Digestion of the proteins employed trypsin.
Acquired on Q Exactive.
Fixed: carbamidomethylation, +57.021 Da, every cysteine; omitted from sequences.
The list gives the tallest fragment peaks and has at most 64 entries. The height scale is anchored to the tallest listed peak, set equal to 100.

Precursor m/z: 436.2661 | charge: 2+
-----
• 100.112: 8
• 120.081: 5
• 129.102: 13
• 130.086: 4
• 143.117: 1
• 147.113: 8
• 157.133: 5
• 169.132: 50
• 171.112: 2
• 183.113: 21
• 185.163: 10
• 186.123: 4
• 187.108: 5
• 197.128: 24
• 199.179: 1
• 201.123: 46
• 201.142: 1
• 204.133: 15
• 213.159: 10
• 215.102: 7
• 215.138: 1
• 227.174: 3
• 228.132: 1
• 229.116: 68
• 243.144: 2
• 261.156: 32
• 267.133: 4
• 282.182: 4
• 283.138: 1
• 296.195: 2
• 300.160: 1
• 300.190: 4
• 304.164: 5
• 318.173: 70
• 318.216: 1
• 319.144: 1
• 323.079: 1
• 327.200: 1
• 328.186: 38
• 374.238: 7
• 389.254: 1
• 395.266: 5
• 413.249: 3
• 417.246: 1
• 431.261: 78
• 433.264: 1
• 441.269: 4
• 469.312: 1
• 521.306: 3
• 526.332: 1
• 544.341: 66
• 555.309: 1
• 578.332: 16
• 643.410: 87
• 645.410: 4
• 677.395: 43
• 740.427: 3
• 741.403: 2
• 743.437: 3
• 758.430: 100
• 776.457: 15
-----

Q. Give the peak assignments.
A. 147.113 (y1+ +K), 204.133 (y2+ +G), 261.156 (y3+ +G), 318.173 (y4+ +G), 431.261 (y5+ +L), 544.341 (y6+ +L), 643.410 (y7+ +V), 758.430 (y8+ +D), 229.116 (b2+ +ID), 328.186 (b3+ +V), 441.269 (b4+ +L), 129.102 (y1-H2O+), 130.086 (y1-NH3+), 186.123 (y2-H2O+), 187.108 (y2-NH3+), 243.144 (y3-H2O+), 740.427 (y8-H2O+), 741.403 (y8-NH3+), 201.123 (a2+), 300.190 (a3+), 143.117 (internal LG-CO), 171.112 (internal LG), 185.163 (internal VL-CO), 199.179 (internal LL-CO), 213.159 (internal VL), 215.102 (internal DV), 227.174 (internal LL), 228.132 (internal LGG)

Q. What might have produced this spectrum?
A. IDVLLGGGK [confident, 99%]

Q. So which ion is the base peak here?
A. m/z: 758.430 | Ion: y8+ | Description: the last 8 residues (DVLLGGGK), charge 1+

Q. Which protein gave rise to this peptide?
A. Alkaline phosphatase 3 (phoB, P19405), residues 186 to 194 (shared; other genes: 1).

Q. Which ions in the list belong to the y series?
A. y1, y2, y3, y4, y5, y6, y7 and y8.

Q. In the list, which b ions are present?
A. b2, b3 and b4.